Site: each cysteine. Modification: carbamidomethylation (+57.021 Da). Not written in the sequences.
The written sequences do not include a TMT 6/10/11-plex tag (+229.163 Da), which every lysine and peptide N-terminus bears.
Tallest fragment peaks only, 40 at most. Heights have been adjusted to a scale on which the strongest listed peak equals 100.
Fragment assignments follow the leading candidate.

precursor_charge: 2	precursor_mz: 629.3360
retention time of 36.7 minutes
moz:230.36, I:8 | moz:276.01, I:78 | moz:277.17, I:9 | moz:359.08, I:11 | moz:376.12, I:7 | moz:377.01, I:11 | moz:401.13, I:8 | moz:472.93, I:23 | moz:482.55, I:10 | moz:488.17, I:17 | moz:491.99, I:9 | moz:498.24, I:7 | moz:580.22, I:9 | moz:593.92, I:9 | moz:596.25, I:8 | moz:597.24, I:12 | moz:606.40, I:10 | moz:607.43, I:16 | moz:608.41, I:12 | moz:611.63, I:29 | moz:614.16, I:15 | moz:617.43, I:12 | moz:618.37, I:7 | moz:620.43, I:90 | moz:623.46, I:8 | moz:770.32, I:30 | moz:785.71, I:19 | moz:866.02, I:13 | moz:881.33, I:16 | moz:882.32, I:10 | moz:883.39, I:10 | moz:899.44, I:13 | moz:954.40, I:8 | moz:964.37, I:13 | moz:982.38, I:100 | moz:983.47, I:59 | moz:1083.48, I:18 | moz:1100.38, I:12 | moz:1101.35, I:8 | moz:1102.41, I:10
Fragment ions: 488.17 y_4, 899.44 y_8, 359.08 b_1 +E, 770.32 b_5, 883.39 b_6 +L, 954.40 b_7 +A, 1083.48 b_8 +E, 881.33 y_8-H2O, 620.43 p-H2O^2+
First choice: ENPAELAER
Match confidence: very strong
Not ruled out: -
Error: +0.9 ppm
Intensity explained: 27%
Cleavages seen: 5 of 8
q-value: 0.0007
Protein's organism: Mus musculus
Neutral mass: 1256.657 Da

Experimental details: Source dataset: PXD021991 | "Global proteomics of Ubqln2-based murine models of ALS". The study's record names Homo sapiens and Mus musculus. Digestion protease: trypsin. Fragmented using CID. Fragment masses are of low resolution, good to about 0.5 m/z.